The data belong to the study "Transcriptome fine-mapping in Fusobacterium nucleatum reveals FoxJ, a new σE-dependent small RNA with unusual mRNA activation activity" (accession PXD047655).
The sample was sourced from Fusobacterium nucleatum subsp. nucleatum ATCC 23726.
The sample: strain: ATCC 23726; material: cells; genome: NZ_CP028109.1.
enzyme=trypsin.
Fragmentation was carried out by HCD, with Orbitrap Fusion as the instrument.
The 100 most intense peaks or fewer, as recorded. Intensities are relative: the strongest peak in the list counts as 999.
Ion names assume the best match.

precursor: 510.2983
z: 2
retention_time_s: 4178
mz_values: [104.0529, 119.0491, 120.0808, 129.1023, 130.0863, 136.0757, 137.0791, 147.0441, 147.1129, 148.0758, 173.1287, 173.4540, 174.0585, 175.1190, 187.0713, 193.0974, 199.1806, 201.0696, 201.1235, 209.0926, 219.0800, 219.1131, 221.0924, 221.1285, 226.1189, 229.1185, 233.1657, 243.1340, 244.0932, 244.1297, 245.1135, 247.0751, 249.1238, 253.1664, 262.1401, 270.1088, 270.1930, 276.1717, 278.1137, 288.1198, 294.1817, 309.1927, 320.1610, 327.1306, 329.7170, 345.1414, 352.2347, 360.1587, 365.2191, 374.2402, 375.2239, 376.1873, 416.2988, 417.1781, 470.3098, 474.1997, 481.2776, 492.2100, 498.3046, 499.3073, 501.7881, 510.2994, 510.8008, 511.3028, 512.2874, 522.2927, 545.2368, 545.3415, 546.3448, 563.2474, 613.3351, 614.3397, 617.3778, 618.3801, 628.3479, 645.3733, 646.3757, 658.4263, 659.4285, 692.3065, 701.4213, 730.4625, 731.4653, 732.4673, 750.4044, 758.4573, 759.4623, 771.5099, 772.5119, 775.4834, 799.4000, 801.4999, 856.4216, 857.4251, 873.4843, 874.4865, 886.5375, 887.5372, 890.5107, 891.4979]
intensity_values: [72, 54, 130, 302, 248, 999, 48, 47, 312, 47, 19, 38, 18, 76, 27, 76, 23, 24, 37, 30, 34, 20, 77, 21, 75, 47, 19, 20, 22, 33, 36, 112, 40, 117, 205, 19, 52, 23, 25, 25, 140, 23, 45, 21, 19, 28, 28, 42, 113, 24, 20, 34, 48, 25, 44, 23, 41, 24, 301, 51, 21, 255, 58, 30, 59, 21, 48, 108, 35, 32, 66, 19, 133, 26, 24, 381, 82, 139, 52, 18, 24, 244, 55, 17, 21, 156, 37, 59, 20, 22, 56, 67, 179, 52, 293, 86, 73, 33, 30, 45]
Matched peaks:
mz,ion
147.1129,y1 +K
262.1401,y2 +D
375.2239,y3 +L
522.2927,y4 +F
750.4044,y6 +VE
270.1930,b2 +IR
498.3046,b4 +VE
645.3733,b5 +F
758.4573,b6 +L
873.4843,b7 +D
129.1023,y1-H2O
130.0863,y1-NH3
244.1297,y2-H2O
245.1135,y2-NH3
253.1664,b2-NH3
352.2347,b3-NH3
481.2776,b4-NH3
628.3479,b5-NH3
470.3098,a4
617.3778,a5
730.4625,a6
501.7881,precursor-NH3 2+
510.2994,precursor 2+
376.1873,internal VEF
120.0808,imm(F)
499.3073,b4 13C
510.8008,precursor 2+ 13C
511.3028,precursor 2+ 13C2
618.3801,a5 13C
646.3757,b5 13C
731.4653,a6 13C
732.4673,a6 13C2
759.4623,b6 13C
874.4865,b7 13C
Proposed sequence: IRVEFLDK
How sure: firm, 99%
Not ruled out: nothing close
Modifications: none | Monoisotopic mass: 1018.5811 Da | Source protein: Putative acyl carrier protein (HMPREF0397_0910, D5RCH5) | Species: Fusobacterium nucleatum | Neutral mass: 1018.582 Da
Probable co-eluting peptide: YGGETFAFK, 2+, precursor 510.25. Ions: b2 221.0924, b3 278.1137, y2 294.1817, y3 365.2191, y4 512.2874, y5 613.3351, y7 799.4000, y8 856.4216